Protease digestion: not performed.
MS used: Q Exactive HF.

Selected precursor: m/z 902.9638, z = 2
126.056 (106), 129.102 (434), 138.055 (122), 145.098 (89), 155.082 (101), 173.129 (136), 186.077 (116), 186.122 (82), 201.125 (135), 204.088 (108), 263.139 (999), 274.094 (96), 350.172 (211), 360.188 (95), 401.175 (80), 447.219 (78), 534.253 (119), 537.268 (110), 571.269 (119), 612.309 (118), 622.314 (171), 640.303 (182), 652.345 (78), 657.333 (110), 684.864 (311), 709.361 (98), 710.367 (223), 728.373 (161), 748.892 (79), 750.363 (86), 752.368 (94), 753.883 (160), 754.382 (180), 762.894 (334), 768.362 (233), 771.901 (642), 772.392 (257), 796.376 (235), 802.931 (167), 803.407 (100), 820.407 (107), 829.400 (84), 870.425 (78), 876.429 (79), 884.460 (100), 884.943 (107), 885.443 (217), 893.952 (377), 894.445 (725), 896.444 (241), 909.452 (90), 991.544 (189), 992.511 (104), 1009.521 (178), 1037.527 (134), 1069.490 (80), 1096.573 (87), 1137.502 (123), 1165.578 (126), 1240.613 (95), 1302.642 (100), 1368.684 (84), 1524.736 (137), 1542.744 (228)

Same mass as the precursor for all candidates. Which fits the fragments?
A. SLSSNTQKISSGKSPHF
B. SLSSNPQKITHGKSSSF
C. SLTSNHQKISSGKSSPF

C, sequence SLTSNHQKISSGKSSPF. b and y ions matched to peaks: 2 for A, 3 for B and 17 for C.

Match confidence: 0.99
Annotation: 173.129 a_2, 186.122 int GK, 201.125 b_2, 263.139 y_2, 350.172 y_3, 360.188 int SSGK, 612.309 b_12-NH3^2, 622.314 y_6, 640.303 b_6, 684.864 b_13^2, 709.361 y_7, 728.373 b_14^2, 750.363 b_7-H2O, 752.368 y_14^2, 762.894 b_15-H2O^2, 768.362 b_7, 771.901 b_15^2, 796.376 y_8, 820.407 b_16^2, 893.952 precursor-H2O^2, 894.445 precursor-NH3^2, 896.444 b_8, 909.452 y_9, 991.544 b_9-H2O, 992.511 b_9-NH3, 1096.573 b_10, 1165.578 b_11-H2O, 1240.613 b_12